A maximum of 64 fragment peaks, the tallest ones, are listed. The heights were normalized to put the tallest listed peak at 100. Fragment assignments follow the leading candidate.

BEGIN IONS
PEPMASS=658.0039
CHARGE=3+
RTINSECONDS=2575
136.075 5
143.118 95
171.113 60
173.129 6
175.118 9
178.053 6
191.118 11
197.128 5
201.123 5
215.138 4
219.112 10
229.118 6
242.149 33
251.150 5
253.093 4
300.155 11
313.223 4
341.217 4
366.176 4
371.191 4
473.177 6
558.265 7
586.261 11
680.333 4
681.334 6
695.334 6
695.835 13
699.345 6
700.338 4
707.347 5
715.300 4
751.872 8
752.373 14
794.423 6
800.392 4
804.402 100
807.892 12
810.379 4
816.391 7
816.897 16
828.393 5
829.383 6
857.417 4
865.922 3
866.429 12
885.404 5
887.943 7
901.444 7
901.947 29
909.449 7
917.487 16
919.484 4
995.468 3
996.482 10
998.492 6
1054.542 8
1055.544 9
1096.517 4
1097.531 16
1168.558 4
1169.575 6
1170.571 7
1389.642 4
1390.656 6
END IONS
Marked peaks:
136.08,Imm-Y
143.12,a_2
171.11,b_2
175.12,y_1
197.13,internal-TI-H2O
201.12,internal-VE-CO
215.14,internal-TI
229.12,internal-VE
242.15,b_3
251.15,internal-HL
253.09,internal-DH
300.16,internal-AVE
313.22,a_4
341.22,b_4
366.18,internal-DHL
473.18,internal-GYDH
695.33,y_12++
707.35,y_6
751.87,y_13++
752.37,y_13++ M+1
804.40,y_7
816.39,y_14++
857.42,y_15-NH3++
865.92,y_15++
901.44,y_16++
917.49,y_8
1054.54,y_9
1055.54,y_9 M+1
1169.58,y_10
1170.57,y_10 M+1
1389.64,y_12
1390.66,y_12 M+1
Candidates:
1) AVAVELGYDHLPGC[Carbamidomethyl]TITR | secure, 99%
Modified residues: carbamidomethylation on C14
Elemental formula: C86H138N24O27S
Calculated monoisotopic mass: 1970.9884 Da
Precursor mass error: +0.7 ppm
Matched intensity: 65%
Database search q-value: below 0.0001
Species: Amycolatopsis mediterranei
Measured neutral mass: 1970.990 Da
Order not shown by the fragments: A1-V2, G7-Y8, G13-T17

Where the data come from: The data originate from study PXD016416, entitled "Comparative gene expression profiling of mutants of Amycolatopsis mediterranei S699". The origin of the sample is Amycolatopsis mediterranei S699. Sample details: material: cells. Digested with trypsin. Acquisition was done on Q Exactive.